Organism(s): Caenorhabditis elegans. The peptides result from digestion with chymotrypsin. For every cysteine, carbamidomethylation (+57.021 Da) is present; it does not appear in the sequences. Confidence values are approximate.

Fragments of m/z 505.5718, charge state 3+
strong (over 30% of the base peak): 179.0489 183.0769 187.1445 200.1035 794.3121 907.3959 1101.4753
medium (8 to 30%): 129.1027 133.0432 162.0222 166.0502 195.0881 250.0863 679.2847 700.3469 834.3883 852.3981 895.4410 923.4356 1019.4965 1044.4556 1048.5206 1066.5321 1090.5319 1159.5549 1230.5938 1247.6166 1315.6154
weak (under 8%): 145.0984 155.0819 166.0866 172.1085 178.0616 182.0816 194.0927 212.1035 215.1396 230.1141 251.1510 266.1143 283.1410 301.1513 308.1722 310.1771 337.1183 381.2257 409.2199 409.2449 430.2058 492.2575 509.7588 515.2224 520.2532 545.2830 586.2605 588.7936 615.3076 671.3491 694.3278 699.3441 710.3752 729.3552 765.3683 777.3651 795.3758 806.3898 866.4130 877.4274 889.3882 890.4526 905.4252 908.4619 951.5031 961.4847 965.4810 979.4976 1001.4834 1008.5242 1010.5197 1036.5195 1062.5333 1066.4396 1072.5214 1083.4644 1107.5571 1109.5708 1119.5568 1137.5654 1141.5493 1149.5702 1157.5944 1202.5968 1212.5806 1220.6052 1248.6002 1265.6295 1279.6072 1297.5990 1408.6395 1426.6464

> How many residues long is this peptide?
Residues: 14.

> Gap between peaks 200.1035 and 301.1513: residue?
The spacing comes out at 101.0478. That corresponds to threonine (T), residue mass 101.0477.

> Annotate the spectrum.
133.0432 is imm(C(cam)), 172.1085 is a2, 179.0489 is y1, 183.0769 is b2-17, 187.1445 is internal TI-28, 195.0881 is internal GH, 200.1035 is b2, 212.1035 is internal QT-18, 215.1396 is internal TI, 230.1141 is internal QT, 250.0863 is y2, 251.1510 is internal HL, 283.1410 is b3-18, 301.1513 is b3, 308.1722 is internal IGH, 337.1183 is y3, 409.2199 is internal TIGH, 430.2058 is internal RDAS, 679.2847 is y6, 794.3121 is y7, 889.3882 is y8-18, 907.3959 is y8, 1044.4556 is y9, 1083.4644 is y10-18, 1090.5319 is b10-17, 1101.4753 is y10, 1107.5571 is b10, 1247.6166 is b12-18, 1248.6002 is b12-17, 1265.6295 is b12, 1297.5990 is y12-18, 1315.6154 is y12, 1426.6464 is y13-17

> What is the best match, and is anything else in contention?
AQTIGHLDRDASAC [confident]